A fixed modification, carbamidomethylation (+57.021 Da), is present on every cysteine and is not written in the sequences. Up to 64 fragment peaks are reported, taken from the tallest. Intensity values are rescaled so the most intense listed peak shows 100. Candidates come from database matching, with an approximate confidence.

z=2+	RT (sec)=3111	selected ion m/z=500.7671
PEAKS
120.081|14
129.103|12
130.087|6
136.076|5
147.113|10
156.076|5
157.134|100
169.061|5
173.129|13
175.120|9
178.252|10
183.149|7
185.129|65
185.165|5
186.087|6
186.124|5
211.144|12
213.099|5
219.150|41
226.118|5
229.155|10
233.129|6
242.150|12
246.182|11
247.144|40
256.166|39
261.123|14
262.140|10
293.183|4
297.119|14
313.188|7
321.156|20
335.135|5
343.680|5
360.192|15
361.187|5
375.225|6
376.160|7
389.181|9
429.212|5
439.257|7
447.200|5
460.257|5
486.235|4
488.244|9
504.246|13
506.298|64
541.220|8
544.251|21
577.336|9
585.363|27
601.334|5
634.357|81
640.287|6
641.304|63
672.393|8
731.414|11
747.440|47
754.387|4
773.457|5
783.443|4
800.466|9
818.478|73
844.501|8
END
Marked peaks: 156.076 y_1; 213.099 y_2; 376.160 y_3; 447.200 y_4; 544.251 y_5; 641.304 y_6; 321.156 y_6^2+; 754.387 y_7; 247.144 b_2; 219.150 a_2; 389.181 int PAYG; 429.212 int PPAY; 486.235 int PPAYG; 120.081 imm(F); 136.076 imm(Y)
Ranking:
- VFIPPAYGH (high)
Monoisotopic mass: 999.5178 Da
Precursor mass error: +1.8 ppm
Cleavages seen: 7 of 8
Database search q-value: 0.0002
Precursor neutral mass: 999.520 Da
Order taken from the database: V1-F2

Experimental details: The sample under study is from Moorella thermoacetica ATCC 39073. Experimental condition: strain: ATCC 39073. The digestion used trypsin. For these measurements the instrument was Orbitrap Fusion Lumos and fragmentation was done by HCD.